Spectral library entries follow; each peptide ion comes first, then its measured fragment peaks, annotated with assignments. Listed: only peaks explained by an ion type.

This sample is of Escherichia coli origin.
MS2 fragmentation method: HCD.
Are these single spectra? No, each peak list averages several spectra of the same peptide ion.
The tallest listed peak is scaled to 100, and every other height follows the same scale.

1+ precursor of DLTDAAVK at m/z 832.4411
72.081; 22 immonium V | 74.061; 7 immonium T | 84.081; 12 immonium K-NH3 | 86.097; 50 immonium L/I | 129.102; 43 y1-H2O
147.113; 74 y1 | 201.124; 41 a2 | 229.118; 58 b2 | 246.181; 73 y2 | 258.108; 38 internal DAA
288.119; 32 internal TDA | 317.217; 89 y3 | 330.165; 27 b3 | 359.155; 23 internal TDAA | 388.255; 81 y4
427.181; 7 b4-H2O | 445.193; 28 b4 | 488.236; 17 a5 | 498.218; 26 b5-H2O | 503.281; 23 y5
516.230; 87 b5 | 559.271; 24 a6 | 569.257; 35 b6-H2O | 587.267; 100 b6 | 604.326; 10 y6
686.332; 8 b7
Estimated confidence: 99%

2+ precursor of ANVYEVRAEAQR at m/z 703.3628
101.071; 12 immonium Q | 102.055; 5 immonium E | 112.087; 11 immonium R-NH3 | 136.076; 26 immonium Y | 158.092; 15 a2
169.061; 17 b2-NH3 | 175.119; 55 y1 | 186.087; 100 b2 | 186.124; 14 internal NV-CO | 200.103; 6 internal AQ
214.118; 6 internal NV | 257.160; 6 a3 | 285.155; 27 b3 | 293.113; 8 internal YE | 357.187; 6 y3-NH3
374.215; 24 y3 | 415.236; 27 y7^2 | 448.219; 3 b4 | 561.287; 2 y9^2 | 574.294; 18 y5
659.333; 2 y11-NH3^2 | 694.354; 5 prec-H2O^2 | 713.369; 13 y6-NH3 | 812.437; 19 y7-NH3 | 832.427; 5 b7
941.482; 19 y8-NH3 | 1004.510; 10 a9 | 1032.508; 12 b9 | 1103.541; 3 b10 | 1104.542; 29 y9-NH3
1203.613; 13 y10-NH3 | 1231.603; 6 b11 | 1232.591; 7 b11 iso1
Estimated confidence: 99%

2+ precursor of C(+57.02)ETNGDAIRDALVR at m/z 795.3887
112.087; 5 immonium R-NH3 | 133.043; 9 a1 | 157.108; 4 y1-H2O | 158.092; 9 y1-NH3 | 175.119; 100 y1
216.097; 4 internal TN | 257.160; 11 y2-NH3 | 262.085; 16 a2 | 274.186; 8 y2 | 290.081; 23 b2
391.127; 11 b3 | 457.282; 85 y8^2 | 458.309; 75 y4 | 543.305; 5 y10^2 | 573.333; 12 y5
600.325; 4 y11^2 | 602.256; 5 b11^2 | 650.852; 30 y12^2 | 677.216; 7 b6 | 712.407; 10 y6-NH3
786.384; 27 prec-H2O^2 | 786.879; 58 prec-NH3^2 | 896.529; 9 y8-NH3 | 913.552; 8 y8 | 1068.570; 10 y10-NH3
1132.469; 40 b10 | 1182.612; 7 y11-NH3 | 1283.663; 9 y12-NH3 | 1316.585; 9 b12 | 1387.656; 10 a13
1415.656; 16 b13
Estimated confidence: 99%

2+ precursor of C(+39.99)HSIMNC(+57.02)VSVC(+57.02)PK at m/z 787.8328
110.072; 8 immonium H | 129.102; 18 y1-H2O | 130.086; 5 y1-NH3 | 133.043; 8 immonium C(cam) | 147.113; 15 y1
173.128; 4 internal SI-CO | 201.123; 6 internal SI | 226.154; 11 y2-H2O | 244.165; 58 y2 | 253.075; 42 a2
281.070; 60 b2 | 340.107; 14 a3 | 350.092; 46 b3-H2O | 368.102; 100 b3 | 386.184; 6 y3-H2O
387.169; 4 y3-NH3 | 404.196; 56 y3 | 453.191; 37 a4 | 463.176; 50 b4-H2O | 481.186; 48 b4
503.265; 10 y4 | 590.297; 33 y5 | 612.227; 16 b5 | 689.366; 13 y6 | 726.269; 13 b6
778.824; 8 prec-H2O^2 | 779.320; 9 prec-NH3^2 | 849.396; 21 y7 | 886.300; 12 b7 | 946.412; 4 y8-NH3
963.438; 49 y8 | 985.364; 7 b8 | 1054.388; 10 b9-H2O | 1072.405; 3 b9 | 1077.455; 4 y9-NH3
1094.479; 69 y9 | 1153.458; 7 b10-H2O | 1207.563; 16 y10 | 1294.596; 19 y11 | 1331.503; 3 b11
Estimated confidence: 99%

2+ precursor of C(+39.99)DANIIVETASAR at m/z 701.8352
102.055; 10 immonium E | 158.092; 10 y1-NH3 | 175.119; 41 y1 | 185.165; 11 internal IV-CO | 186.087; 28 internal AN
199.180; 14 internal II-CO | 200.139; 11 internal NI-CO | 201.123; 12 internal VE-CO | 213.160; 8 internal IV | 227.175; 8 internal II
228.134; 9 internal NI | 229.117; 9 internal VE | 246.156; 6 y2 | 302.080; 9 a3 | 330.075; 42 b3
333.187; 11 y3 | 404.225; 9 y4 | 416.124; 14 a4 | 426.108; 8 b4-H2O | 444.118; 62 b4
505.273; 26 y5 | 529.208; 21 a5 | 557.202; 62 b5 | 616.304; 5 y6-H2O | 634.316; 42 y6
715.374; 6 y7-H2O | 733.383; 92 y7 | 846.468; 100 y8 | 959.553; 10 y9
Estimated confidence: 99%

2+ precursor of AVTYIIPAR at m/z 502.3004
136.076; 38 immonium Y | 143.118; 72 a2 | 158.092; 11 y1-NH3 | 169.098; 8 internal PA | 171.113; 42 b2
173.129; 9 internal VT-CO | 175.119; 58 y1 | 201.123; 7 internal VT | 229.131; 7 y2-NH3 | 237.124; 66 internal TY-CO
246.156; 4 y2 | 247.108; 4 internal TY-H2O | 249.160; 9 internal YI-CO | 254.150; 23 b3-H2O | 265.118; 33 internal TY
272.160; 16 b3 | 277.155; 5 internal YI | 326.182; 33 y3-NH3 | 343.209; 52 y3 | 378.202; 13 internal TYI
417.213; 6 b4-H2O | 439.267; 5 y4-NH3 | 456.293; 65 y4 | 569.377; 100 y5 | 732.441; 48 y6
833.489; 67 y7
Estimated confidence: 99%